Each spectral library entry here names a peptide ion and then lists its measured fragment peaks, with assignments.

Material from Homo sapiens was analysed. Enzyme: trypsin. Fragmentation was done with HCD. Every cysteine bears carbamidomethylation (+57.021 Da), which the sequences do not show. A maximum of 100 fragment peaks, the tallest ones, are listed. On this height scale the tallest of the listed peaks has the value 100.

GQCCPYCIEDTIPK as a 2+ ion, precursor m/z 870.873
126.055	12
129.065	9
129.102	40 (y1-H2O)
130.086	9 (y1-NH3)
130.864	4
133.043	46 (C(cam) immonium)
135.140	4
136.075	29 (Y immonium)
137.116	8
138.055	61
138.638	5
139.050	9
143.117	4
144.065	8
147.112	11 (y1)
147.160	4
152.034	5
163.587	4
165.504	5
168.065	12
169.060	14 (b2-NH3)
175.118	12
178.064	51
181.138	8
186.076	4
186.080	5
186.087	68 (b2)
186.093	5
201.122	6
203.113	8
204.086	10
209.128	7
226.153	20 (y2-H2O)
227.100	6
227.208	6
233.128	9
235.620	6
240.133	8
244.165	100 (y2)
250.118	37
255.109	6
272.134	13
274.091	11
278.112	30
293.074	7
321.067	30
329.921	6
329.940	6
346.117	56 (b3)
357.249	8 (y3)
363.142	26
391.196	27
415.137	28
421.152	39 (int(CPY))
534.237	9 (int(PYCI))
573.320	8 (y5)
618.800	10
663.269	8
681.330	9
702.364	11 (y6)
778.305	16 (int(PYCIED))
815.442	9 (y7)
854.296	9
861.341	34
894.439	26
974.428	23
975.485	13 (y8)
995.490	15
1123.550	16
1235.592	66 (y10)
1238.573	25
1351.663	32
1395.623	12 (y11)
Confidence in the match: 0.99

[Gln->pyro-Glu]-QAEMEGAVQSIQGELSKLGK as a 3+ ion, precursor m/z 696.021
101.006	6
101.071	15 (Q immonium)
102.055	45 (E immonium)
104.053	37 (M immonium)
110.071	26
120.081	49
129.102	66 (y1-H2O)
130.050	12
130.065	13
134.993	64
136.076	83
143.118	13
147.113	14 (y1)
150.988	6
155.082	17 (a2)
159.077	8
159.092	28
166.965	12
167.019	15
167.081	5
173.092	6
173.128	5
175.119	13
177.999	5
183.076	31 (b2)
183.149	22
187.071	11
187.144	23
195.088	19
201.124	6
204.135	25 (y2)
207.113	5
211.144	13
215.085	6
215.139	14
216.098	11
221.129	16
228.133	22 (int(GAV))
233.094	10
243.080	11
258.108	16 (int(EGA))
261.090	42
284.124	13 (a3)
288.204	13
311.171	14 (int(QSI-H2O))
312.119	91 (b3)
317.219	15 (y3)
329.182	10 (int(QSI))
339.167	5
349.151	17
358.151	6
367.161	42
372.122	5
443.157	21 (b4)
500.284	5
532.347	12 (y5)
580.336	12 (y11^2)
615.359	12
616.375	12
635.360	12 (y12-H2O^2)
635.859	17 (y12-NH3^2)
644.367	24 (y12^2)
645.431	12 (y6)
693.904	30 (y13^2)
702.398	6
703.384	6
729.448	22
729.921	13
742.325	17
748.917	5 (y15-H2O^2)
757.932	100 (y15^2)
789.424	21
813.439	16 (y16-H2O^2)
813.944	19 (y16-NH3^2)
822.453	53 (y16^2)
824.445	5
825.394	6
831.499	38 (y8)
837.448	5
841.410	13
845.340	18
861.437	6
887.973	13 (y17^2)
915.563	6
942.521	20 (y9-NH3)
943.499	17 (y18-H2O^2)
944.464	7
945.437	6
958.434	14
959.568	33
960.554	15
999.557	16
1030.587	11
1031.589	11
1071.488	12
1073.642	13
1144.613	5
1159.667	46 (y11)
1287.723	17 (y12)
1353.737	6
Confidence in the match: 0.99

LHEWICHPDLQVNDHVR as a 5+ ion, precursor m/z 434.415
101.071	18 (Q immonium)
102.055	11 (E immonium)
110.071	100 (H immonium)
117.102	23
120.081	57
129.066	7
129.102	31
130.065	26
130.086	12
136.076	40
147.113	19
159.091	10 (W immonium)
166.061	15
170.060	6
173.128	12
175.119	36 (y1)
183.113	15
185.165	8
189.087	7
191.118	9
194.081	7
197.128	13
198.127	9
199.180	16
200.139	5
201.123	15
206.127	7 (y3^2)
208.953	6
210.950	15
211.108	16
213.087	20
213.100	6
215.139	8
219.113	6
223.155	10 (a2)
228.134	28
229.118	6
234.123	16
239.113	12
239.150	7
242.149	7
248.160	13
251.150	65 (b2)
253.075	10
263.658	6
265.118	11
267.108	11
269.642	17
270.101	9
274.187	13 (y2)
281.070	17
293.113	17
298.096	35
320.662	13 (y5^2)
322.916	7
326.186	8
349.713	6
352.198	6 (a3)
364.234	9
367.209	9
370.195	20 (y6^2)
380.192	40 (b3)
385.219	23
389.250	6
408.218	7
408.469	7
411.245	21 (y3)
417.262	7
425.220	6 (y7-H2O^2)
425.711	15 (y7-NH3^2)
439.222	7
461.218	7
472.324	6
472.903	6
473.241	8
491.560	8
497.237	11 (y12^3)
498.303	20
510.176	8 (int(CHPD))
521.224	7
526.272	14 (y4)
526.309	6
533.627	6
533.958	7
538.223	6
538.277	7 (a4)
538.722	9
566.271	18 (b4)
588.293	10 (y10-NH3^2)
594.765	13 (b9^2)
596.807	17 (y10^2)
600.381	7
611.387	13
623.254	6
632.339	14
640.315	26 (y5)
651.345	10
698.420	22
704.371	6
739.383	11 (y6)
Confidence in the match: 0.99

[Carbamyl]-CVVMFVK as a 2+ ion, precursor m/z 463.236
70.066	4
71.392	2
72.081	41 (V immonium)
75.453	2
84.081	18 (K-NH3 immonium)
85.708	3
86.097	31
89.060	17
91.058	3
91.613	3
103.039	3
104.053	7 (M immonium)
110.072	4
116.017	11
120.081	18 (F immonium)
129.102	29 (y1-H2O)
130.086	19 (y1-NH3)
133.043	85 (C(cam) immonium)
133.086	13
136.076	3
147.113	47 (y1)
159.023	28
167.057	3
169.085	4
171.150	3 (int(VV-CO))
175.053	6
176.049	93 (a1)
190.952	3
199.144	17 (int(VV))
204.044	100 (b1)
212.104	17
213.069	4
215.085	3
219.148	4
223.064	4
228.170	5 (y2-H2O)
231.116	13 (int(VM))
232.112	32
241.064	6
246.180	38 (y2)
251.122	6 (int(MF-CO))
258.090	38
260.106	7
279.116	23 (int(MF))
285.163	5
286.086	16
303.113	19 (b2)
313.784	3
330.184	20 (int(VVM))
357.159	22
359.029	22
360.029	39
361.026	25
378.184	30 (int(VMF))
385.154	5
393.250	39 (y3)
402.181	4 (b3)
429.086	4
430.089	21
431.087	13
449.258	6
477.253	21 (int(VVMF))
488.677	4
524.291	51 (y4)
525.164	4
623.360	55 (y5)
674.341	3
722.428	33 (y6)
Confidence in the match: 0.99